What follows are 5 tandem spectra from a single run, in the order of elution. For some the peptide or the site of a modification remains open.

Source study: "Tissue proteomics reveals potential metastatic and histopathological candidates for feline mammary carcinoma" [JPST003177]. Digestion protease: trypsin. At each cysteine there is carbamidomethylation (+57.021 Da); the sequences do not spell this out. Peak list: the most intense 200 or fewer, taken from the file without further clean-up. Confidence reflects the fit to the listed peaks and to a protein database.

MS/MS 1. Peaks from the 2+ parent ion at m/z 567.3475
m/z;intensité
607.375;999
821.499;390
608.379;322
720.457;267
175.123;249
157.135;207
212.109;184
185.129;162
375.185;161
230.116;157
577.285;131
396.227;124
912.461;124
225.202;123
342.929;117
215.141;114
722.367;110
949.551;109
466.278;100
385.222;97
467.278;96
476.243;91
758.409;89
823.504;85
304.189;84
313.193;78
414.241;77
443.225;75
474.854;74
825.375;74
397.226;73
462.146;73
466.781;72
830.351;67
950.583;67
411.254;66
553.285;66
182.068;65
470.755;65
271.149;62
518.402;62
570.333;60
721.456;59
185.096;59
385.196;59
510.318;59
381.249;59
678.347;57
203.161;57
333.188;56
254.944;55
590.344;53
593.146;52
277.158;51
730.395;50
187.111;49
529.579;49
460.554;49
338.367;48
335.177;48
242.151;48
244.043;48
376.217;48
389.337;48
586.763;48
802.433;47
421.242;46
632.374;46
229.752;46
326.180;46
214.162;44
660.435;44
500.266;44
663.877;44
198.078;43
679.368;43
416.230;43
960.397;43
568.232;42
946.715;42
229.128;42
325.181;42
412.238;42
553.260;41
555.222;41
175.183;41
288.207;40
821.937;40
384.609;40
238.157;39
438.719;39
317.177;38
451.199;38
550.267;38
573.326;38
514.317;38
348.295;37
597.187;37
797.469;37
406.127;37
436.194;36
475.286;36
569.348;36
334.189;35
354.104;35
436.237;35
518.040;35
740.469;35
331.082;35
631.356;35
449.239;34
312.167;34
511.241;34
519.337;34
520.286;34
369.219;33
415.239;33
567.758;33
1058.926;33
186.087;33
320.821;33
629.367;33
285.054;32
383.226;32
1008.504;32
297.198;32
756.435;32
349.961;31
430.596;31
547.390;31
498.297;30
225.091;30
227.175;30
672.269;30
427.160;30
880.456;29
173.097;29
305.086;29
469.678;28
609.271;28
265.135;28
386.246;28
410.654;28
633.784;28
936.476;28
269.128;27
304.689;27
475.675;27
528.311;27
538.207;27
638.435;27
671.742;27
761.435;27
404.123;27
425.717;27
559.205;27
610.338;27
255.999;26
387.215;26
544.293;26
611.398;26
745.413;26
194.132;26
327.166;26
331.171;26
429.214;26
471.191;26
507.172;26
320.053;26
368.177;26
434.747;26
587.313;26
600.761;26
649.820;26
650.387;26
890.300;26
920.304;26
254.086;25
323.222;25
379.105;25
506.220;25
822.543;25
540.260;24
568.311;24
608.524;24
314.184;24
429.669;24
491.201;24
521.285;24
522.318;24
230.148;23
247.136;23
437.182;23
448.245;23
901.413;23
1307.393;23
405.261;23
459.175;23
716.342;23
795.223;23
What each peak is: {"175.123": "y1", "411.254": "y3", "510.318": "y4", "607.375": "y5", "304.189": "y5++", "720.457": "y6", "821.499": "y7", "949.551": "y8", "475.286": "y8++", "185.129": "b2", "313.193": "b3", "414.241": "b4", "590.344": "y5-NH3", "466.278": "y8-H2O++", "396.227": "b4-H2O", "157.135": "a2", "386.246": "a4", "334.189": "int(PVH)", "304.689": "y5++ isotope", "466.781": "y8-H2O++ isotope", "608.379": "y5 isotope", "721.456": "y6 isotope"}
Suggested sequence: ALQTLPVHVR
Chance of being right: 0.99
Close rivals: none
Residues whose order the peaks leave open: A1-L2, H8-V9

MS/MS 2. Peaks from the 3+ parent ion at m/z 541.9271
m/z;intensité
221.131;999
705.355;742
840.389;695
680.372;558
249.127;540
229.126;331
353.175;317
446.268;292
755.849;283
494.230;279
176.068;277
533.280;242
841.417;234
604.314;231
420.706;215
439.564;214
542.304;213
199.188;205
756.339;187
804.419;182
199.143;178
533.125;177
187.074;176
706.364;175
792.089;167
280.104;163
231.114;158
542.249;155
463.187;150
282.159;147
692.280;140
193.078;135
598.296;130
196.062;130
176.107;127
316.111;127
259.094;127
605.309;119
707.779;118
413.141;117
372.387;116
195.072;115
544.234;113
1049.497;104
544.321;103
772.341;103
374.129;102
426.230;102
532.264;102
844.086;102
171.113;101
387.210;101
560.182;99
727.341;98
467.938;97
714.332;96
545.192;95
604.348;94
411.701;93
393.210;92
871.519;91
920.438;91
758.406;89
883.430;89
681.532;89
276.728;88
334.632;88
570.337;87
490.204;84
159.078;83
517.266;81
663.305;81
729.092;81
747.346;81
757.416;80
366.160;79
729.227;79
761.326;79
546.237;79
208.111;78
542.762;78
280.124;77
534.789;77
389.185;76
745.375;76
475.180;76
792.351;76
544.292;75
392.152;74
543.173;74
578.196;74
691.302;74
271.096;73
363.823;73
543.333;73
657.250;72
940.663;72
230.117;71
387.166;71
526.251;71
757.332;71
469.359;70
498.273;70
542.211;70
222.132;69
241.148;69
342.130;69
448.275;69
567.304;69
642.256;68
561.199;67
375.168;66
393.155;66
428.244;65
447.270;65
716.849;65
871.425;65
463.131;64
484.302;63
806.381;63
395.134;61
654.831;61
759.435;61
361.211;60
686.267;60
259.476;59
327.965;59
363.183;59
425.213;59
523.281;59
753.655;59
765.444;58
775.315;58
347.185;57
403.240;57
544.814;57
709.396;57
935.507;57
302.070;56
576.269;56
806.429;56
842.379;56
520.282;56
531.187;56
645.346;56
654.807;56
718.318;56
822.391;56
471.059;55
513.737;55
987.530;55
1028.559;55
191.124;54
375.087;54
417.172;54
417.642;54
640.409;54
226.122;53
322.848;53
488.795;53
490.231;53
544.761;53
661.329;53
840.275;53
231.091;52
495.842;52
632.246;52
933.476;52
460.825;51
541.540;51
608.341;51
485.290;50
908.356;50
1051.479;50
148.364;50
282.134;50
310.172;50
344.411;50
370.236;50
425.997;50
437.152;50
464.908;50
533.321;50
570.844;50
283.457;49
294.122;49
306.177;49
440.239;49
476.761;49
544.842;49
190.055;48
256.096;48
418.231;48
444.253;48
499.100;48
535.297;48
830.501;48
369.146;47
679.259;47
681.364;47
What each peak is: {"604.314": "y5", "705.355": "y6", "353.175": "y6++", "804.419": "y7", "933.476": "y8", "598.296": "y10++", "727.341": "y12++", "755.849": "y13++", "171.113": "b2", "576.269": "b5", "691.302": "b6", "718.318": "y12-H2O++", "663.305": "a6", "706.364": "y6 isotope"}
Suggested sequence: LGEEFDEVTADDRK
Chance of being right: 0.90
Close rivals: none
Residues whose order the peaks leave open: A10-K14

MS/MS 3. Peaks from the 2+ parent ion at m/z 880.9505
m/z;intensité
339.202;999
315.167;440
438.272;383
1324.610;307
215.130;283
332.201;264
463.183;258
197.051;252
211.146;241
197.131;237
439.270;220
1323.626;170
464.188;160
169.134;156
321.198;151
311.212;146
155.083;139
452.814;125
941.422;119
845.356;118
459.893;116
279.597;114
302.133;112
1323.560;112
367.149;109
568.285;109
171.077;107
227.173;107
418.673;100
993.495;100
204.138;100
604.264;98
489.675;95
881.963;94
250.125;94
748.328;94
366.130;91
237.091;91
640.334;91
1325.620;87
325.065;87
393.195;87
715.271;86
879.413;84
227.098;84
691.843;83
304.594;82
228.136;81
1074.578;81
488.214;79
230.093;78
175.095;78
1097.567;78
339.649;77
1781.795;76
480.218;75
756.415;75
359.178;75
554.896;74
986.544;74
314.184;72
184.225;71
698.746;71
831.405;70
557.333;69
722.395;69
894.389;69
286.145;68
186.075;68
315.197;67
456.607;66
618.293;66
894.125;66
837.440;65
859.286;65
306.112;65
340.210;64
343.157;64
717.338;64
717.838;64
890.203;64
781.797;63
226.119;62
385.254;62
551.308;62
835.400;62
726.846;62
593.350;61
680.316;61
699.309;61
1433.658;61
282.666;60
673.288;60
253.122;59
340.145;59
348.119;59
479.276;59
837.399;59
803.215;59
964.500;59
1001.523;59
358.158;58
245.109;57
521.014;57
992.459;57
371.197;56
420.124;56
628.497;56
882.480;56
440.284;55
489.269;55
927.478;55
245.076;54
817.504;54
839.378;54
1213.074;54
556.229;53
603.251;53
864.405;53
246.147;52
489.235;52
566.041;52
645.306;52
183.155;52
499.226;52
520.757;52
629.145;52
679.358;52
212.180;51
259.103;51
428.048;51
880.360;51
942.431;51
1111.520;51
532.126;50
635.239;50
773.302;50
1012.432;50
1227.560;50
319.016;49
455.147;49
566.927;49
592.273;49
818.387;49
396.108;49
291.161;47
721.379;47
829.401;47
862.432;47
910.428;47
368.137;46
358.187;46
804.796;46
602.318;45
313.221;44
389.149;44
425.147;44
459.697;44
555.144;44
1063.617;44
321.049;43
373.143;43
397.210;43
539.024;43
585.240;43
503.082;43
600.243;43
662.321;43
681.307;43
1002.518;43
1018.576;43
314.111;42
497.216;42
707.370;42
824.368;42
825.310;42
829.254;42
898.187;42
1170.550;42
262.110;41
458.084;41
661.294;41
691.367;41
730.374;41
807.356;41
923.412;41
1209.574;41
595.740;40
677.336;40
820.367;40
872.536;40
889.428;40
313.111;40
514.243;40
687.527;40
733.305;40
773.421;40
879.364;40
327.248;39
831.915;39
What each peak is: {"204.138": "y2", "721.379": "y6", "1323.626": "y11", "662.321": "y11++", "831.405": "y14++", "197.131": "b2", "438.272": "b4", "314.184": "y3-H2O", "315.167": "y3-NH3", "1433.658": "y12-H2O", "717.338": "y12-H2O++", "717.838": "y12-NH3++", "169.134": "a2"}
Suggested sequence: VPLQPDFQDELFQGK
Chance of being right: 0.90
Close rivals: none
Residues whose order the peaks leave open: L3-Q4, P5-D9, E10-Q13, G14-K15

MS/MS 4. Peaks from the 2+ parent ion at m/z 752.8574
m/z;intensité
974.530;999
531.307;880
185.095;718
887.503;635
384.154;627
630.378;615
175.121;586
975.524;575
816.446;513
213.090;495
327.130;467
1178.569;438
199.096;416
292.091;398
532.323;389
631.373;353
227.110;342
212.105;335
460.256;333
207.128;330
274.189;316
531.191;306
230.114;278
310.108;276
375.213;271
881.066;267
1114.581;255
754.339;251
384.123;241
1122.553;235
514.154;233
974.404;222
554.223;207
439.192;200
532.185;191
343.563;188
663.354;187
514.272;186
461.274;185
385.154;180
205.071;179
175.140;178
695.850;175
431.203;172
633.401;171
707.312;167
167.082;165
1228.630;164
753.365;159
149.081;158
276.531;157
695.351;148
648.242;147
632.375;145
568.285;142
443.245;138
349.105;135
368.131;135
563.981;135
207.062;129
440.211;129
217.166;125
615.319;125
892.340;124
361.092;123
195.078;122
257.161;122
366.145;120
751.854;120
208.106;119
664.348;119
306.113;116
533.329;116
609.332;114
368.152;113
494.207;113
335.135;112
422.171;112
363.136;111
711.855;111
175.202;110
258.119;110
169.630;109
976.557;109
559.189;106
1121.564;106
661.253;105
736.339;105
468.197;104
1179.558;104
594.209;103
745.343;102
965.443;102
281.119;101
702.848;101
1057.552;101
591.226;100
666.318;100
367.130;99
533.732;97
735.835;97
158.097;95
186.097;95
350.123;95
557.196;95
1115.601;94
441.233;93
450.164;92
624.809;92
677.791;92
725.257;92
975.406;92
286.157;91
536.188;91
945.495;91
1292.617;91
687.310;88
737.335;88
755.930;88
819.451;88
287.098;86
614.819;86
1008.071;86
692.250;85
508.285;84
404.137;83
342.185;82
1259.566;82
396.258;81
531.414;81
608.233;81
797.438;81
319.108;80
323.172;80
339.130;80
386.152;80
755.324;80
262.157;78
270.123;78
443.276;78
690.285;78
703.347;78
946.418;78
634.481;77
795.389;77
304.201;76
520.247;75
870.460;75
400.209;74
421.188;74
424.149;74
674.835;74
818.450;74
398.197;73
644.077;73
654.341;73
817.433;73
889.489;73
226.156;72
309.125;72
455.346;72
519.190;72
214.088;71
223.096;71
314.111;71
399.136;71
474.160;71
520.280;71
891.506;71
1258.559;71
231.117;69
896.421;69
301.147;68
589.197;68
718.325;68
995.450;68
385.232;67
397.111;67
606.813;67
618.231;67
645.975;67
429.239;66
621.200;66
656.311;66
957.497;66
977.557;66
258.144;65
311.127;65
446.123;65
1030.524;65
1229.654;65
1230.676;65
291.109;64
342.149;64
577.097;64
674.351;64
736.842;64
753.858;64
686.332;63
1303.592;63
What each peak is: {"175.121": "y1", "274.189": "y2", "531.307": "y4", "630.378": "y5", "816.446": "y6", "887.503": "y7", "974.530": "y8", "1121.564": "y9", "1178.569": "y10", "1292.617": "y11", "695.351": "y12++", "213.090": "b2", "327.130": "b3", "384.154": "b4", "531.191": "b5", "618.231": "b6", "974.404": "b9", "257.161": "y2-NH3", "443.245": "y3-NH3", "514.272": "y4-NH3", "870.460": "y7-NH3", "957.497": "y8-NH3", "1114.581": "y10-CH4SO", "1228.630": "y11-CH4SO", "686.332": "y12-H2O++", "195.078": "b2-H2O", "309.125": "b3-H2O", "310.108": "b3-NH3", "366.145": "b4-H2O", "367.130": "b4-NH3", "514.154": "b5-NH3", "554.223": "b6-CH4SO", "185.095": "a2", "946.418": "a9", "212.105": "int(PN)", "286.157": "int(WV)", "306.113": "int(M[Oxidation]SA)", "319.108": "int(NGM[Oxidation])", "363.136": "int(GM[Oxidation]SA)", "186.097": "a2 isotope", "385.154": "b4 isotope", "695.850": "y12++ isotope", "975.406": "b9 isotope"}
Suggested sequence: DPNGM[Oxidation]SAWVAWVR
Chance of being right: 0.99
Close rivals: none
Residues whose order the peaks leave open: A10-W11

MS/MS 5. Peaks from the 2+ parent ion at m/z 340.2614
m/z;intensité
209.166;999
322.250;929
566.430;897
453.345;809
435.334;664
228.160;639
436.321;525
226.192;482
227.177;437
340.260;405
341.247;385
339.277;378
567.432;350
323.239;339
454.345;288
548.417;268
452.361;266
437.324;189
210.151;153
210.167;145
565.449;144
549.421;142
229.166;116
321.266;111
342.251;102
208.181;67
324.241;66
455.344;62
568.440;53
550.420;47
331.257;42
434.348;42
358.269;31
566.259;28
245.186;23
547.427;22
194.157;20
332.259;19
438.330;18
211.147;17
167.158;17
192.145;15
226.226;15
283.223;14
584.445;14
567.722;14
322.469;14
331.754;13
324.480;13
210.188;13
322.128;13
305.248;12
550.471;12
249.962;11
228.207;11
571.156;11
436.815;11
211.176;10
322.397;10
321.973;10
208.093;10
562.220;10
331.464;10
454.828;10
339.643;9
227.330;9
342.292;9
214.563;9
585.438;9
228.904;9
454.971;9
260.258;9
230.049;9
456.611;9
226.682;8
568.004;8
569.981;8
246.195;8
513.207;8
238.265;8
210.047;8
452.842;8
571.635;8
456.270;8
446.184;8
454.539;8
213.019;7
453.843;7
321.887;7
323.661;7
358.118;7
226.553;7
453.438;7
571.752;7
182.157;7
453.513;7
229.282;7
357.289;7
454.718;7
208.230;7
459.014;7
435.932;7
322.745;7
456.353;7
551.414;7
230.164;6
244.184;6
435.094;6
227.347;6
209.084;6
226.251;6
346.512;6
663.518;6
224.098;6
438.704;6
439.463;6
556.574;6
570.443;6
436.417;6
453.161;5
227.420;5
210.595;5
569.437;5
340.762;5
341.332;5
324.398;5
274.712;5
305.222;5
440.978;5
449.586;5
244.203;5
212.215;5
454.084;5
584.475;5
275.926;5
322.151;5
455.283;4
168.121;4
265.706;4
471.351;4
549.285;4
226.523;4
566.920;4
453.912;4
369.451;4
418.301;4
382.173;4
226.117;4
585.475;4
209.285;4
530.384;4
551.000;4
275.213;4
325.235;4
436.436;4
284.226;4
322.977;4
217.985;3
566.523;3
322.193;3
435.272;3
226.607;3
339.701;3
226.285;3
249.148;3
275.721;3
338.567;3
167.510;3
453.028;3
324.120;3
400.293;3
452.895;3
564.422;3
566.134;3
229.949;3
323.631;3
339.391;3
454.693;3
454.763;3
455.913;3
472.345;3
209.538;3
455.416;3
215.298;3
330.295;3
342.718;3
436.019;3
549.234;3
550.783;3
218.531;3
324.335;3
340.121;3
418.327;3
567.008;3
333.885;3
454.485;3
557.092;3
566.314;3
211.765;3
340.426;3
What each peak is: -
Suggested sequence: unassigned